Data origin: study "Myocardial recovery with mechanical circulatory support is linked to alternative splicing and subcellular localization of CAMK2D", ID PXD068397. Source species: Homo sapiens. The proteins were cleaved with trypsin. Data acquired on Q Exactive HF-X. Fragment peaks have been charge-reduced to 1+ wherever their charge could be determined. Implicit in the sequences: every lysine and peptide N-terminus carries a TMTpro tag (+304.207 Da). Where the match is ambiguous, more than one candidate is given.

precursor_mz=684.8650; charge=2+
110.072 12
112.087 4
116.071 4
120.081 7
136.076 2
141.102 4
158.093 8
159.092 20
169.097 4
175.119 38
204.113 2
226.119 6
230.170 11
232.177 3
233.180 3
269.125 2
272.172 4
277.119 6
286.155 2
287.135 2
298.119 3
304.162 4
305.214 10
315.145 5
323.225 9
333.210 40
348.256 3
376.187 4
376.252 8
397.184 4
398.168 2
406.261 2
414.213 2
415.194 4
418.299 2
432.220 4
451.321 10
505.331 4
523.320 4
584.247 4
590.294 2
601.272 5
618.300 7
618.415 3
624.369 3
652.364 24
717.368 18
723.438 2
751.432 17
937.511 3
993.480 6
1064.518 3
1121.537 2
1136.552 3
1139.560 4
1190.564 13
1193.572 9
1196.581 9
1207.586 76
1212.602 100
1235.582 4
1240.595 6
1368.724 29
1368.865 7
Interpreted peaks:
175.12 → y1
304.16 → y2
432.22 → y3
618.30 → y4
717.37 → y5
993.48 → y7
376.25 → b1
523.32 → b2
652.36 → b3
751.43 → b4
937.51 → b5
158.09 → y1-NH3
287.14 → y2-NH3
414.21 → y3-H2O
415.19 → y3-NH3
601.27 → y4-NH3
348.26 → a1
624.37 → a3
723.44 → a4
1368.72 → precursor
376.19 → internal FEV
112.09 → imm(R-NH3)
120.08 → imm(F)
159.09 → imm(W)
305.21 → intact tag
Candidates, best first: {"AFEVWQER": "high"}
Modifications: only the fixed ones
Calculated monoisotopic mass: 1367.7158 Da
Precursor error: -0.3 ppm
Intensity explained: 38%
Bond coverage: 7 of 7
Order not fixed by the main ion series: none